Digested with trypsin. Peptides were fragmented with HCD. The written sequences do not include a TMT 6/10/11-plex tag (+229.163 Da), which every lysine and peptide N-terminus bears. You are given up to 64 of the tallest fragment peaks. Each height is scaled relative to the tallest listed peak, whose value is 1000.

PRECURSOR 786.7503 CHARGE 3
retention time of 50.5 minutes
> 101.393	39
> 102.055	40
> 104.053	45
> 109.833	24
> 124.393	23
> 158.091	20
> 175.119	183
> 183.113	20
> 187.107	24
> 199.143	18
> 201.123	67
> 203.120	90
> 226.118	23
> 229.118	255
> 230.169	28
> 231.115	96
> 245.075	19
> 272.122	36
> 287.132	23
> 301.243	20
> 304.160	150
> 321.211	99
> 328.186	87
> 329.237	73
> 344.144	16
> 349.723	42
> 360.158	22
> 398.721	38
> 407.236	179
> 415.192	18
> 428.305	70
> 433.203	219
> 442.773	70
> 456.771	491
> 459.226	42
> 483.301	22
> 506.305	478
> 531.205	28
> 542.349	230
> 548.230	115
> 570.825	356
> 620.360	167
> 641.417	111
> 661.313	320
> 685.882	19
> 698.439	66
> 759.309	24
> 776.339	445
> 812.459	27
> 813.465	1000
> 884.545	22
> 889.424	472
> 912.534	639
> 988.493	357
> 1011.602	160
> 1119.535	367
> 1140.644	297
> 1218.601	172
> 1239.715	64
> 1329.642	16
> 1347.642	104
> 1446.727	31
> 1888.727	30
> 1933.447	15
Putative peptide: VVNVGDVVEVMVLDIDEER, high
Mods: only the fixed ones | Elemental formula: C99[13C]4H173N24[15N]O35S | Calculated monoisotopic mass: 2357.2351 Da | Explained intensity: 75% | Cleavages seen: 18 of 18 | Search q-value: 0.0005 | Measured neutral mass: 2357.229 Da
Fragment matches:
mz,ion
102.055,Imm-E
104.053,Imm-M
158.091,y1-NH3+
175.119,y1+
199.143,int VV
201.123,int VE-CO
203.120,int VM-CO
229.118,int VE
230.169,whole tag
231.115,int VM
245.075,int DE
272.122,int VGD
287.132,y2-NH3+
301.243,a1+
304.160,y2+
328.186,int VVE
329.237,b1+
344.144,int DID
360.158,int EVM
415.192,y3-H2O+
428.305,b2+
433.203,y3+
459.226,int VEVM
531.205,y4-NH3+
542.349,b3+
548.230,y4+
641.417,b4+
661.313,y5+
698.439,b5+
759.309,y6-NH3+
776.339,y6+
813.465,b6+
889.424,y7+
912.534,b7+
988.493,y8+
1011.602,b8+
1119.535,y9+
1140.644,b9+
1218.601,y10+
1239.715,b10+
1329.642,y11-H2O+
1347.642,y11+